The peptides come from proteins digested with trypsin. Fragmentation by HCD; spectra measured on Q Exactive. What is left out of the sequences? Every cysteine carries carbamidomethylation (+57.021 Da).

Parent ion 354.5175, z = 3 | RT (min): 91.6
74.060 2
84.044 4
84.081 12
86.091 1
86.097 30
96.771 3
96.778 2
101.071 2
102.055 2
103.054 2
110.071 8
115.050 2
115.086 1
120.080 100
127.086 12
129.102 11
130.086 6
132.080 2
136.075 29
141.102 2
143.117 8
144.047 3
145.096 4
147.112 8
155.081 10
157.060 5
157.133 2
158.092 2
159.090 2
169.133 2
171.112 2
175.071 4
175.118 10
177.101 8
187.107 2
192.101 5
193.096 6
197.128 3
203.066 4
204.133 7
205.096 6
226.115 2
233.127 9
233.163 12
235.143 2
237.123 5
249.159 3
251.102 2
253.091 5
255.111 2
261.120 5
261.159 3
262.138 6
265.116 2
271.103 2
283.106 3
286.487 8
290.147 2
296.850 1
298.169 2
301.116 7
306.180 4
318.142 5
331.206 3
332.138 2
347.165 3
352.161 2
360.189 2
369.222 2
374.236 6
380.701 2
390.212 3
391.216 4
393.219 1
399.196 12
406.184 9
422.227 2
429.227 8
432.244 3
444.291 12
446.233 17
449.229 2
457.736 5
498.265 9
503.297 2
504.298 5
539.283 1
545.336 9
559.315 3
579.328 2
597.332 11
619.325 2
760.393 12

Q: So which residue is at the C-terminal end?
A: That is lysine (K).

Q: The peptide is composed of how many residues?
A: 9 residues in total.

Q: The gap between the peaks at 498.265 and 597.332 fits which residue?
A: The peaks are 99.067 apart, matching valine (V) with residue mass 99.068.

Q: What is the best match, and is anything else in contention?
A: FGPYVVHDK
Reliability: 0.99
Runners-up: none found

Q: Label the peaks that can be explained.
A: 147.112 [y1+], 74.060 [y1++], 262.138 [y2+], 399.196 [y3+], 498.265 [y4+], 597.332 [y5+], 760.393 [y6+], 380.701 [y6++], 429.227 [y7++], 286.487 [y7+++], 457.736 [y8++], 205.096 [b2+], 129.102 [y1-H2O+], 130.086 [y1-NH3+], 449.229 [y8-NH3++], 177.101 [a2+], 127.086 [int GP-CO], 155.081 [int GP], 233.127 [int PY-CO], 253.091 [int HD], 261.120 [int PY], 318.142 [int GPY], 352.161 [int VHD], 360.189 [int PYV], 84.081 [Imm-K-NH3], 110.071 [Imm-H], 120.080 [Imm-F], 136.075 [Imm-Y]